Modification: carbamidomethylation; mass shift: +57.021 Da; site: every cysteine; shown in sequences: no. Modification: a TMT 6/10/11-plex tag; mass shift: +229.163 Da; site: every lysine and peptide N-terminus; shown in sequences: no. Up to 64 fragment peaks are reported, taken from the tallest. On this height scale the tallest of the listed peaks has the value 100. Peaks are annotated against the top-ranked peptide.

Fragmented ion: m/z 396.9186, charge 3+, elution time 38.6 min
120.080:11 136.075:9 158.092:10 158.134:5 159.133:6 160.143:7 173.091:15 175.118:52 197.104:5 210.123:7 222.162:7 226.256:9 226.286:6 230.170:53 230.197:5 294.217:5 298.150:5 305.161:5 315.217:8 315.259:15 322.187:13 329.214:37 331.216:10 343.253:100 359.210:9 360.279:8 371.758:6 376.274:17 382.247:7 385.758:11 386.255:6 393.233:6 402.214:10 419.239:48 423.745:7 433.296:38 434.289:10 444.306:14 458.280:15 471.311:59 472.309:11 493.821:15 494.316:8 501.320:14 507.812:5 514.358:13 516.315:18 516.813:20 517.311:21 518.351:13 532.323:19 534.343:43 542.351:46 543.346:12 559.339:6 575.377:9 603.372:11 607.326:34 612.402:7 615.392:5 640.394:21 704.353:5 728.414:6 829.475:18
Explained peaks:
175.12 → y1 +R
322.19 → y2 +F
419.24 → y3 +P
210.12 → y3++
532.32 → y4 +L
423.75 → y7++ +TGR
343.25 → b1 +L
444.31 → b2 +T
501.32 → b3 +G
329.21 → b4++ +R
385.76 → b5++ +L
434.29 → b6++ +P
507.81 → b7++ +F
158.09 → y1-NH3
305.16 → y2-NH3
402.21 → y3-NH3
728.41 → y6-NH3
829.48 → y7-NH3
640.39 → b4-NH3
315.26 → a1
120.08 → Imm-F
230.17 → tag ion
Match: LTGRLPFR, 0.99
Formula: C52[13C]4H94N15[15N]O12; Error: -0.2 ppm; Matched intensity: 46%; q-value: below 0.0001; From protein: Valine--tRNA ligase (VARS1, P26640); Protein positions: 840-847; Neutral mass: 1187.734 Da

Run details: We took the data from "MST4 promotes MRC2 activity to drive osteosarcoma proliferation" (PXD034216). The sample was prepared from Homo sapiens. Sample details: strain: SaOS-2; material: osteosarcoma cells; tmt mix: MST4 overexpression and empty vector control, three replicates each. The sample was digested using trypsin. Fragment spectra were generated by HCD and measured on Orbitrap Fusion.